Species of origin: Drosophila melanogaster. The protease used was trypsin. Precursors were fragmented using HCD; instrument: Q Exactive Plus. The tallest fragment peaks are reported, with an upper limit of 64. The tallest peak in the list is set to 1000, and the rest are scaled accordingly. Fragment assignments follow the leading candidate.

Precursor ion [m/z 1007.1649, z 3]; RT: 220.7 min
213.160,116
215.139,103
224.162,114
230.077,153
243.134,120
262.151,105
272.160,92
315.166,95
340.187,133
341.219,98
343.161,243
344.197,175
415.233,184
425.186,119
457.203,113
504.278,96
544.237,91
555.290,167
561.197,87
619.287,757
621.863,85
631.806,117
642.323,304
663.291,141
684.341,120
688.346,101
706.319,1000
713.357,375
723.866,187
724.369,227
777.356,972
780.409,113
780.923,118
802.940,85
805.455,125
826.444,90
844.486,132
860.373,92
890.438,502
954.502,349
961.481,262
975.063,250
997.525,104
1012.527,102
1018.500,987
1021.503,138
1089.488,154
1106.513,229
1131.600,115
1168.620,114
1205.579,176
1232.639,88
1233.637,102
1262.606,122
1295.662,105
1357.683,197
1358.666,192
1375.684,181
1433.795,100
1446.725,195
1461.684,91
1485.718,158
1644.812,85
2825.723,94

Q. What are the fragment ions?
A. y6 706.319, y10 1018.500, y7 777.356, y5 619.287, y8 890.438, y7-CH4SO 713.357, y10-CH4SO 954.502, y6-CH4SO 642.323, y9 961.481, b3 343.161, b10 1106.513, b13-H2O 1357.683, b14 1446.725, b13-NH3 1358.666, b13 1375.684, b11 1205.579, y5-CH4SO 555.290, b10-NH3 1089.488, b2 230.077, b12 1262.606, b4 457.203, int(TL) 215.139, y12 M+1 1233.637, int(VGLA) 341.219, a3 315.166, b8 860.373, int(TLG) 272.160, b5 544.237, y8-CH4SO 826.444, y12 1232.639, y15 1644.812

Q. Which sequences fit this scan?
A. NDLNSSTQFVVGLALC[+125.0477]TLGAIASPEM[+15.9949]AR, probability 99%

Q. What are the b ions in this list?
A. b2, b3, b4, b5, b8, b10, b11, b12, b13 and b14.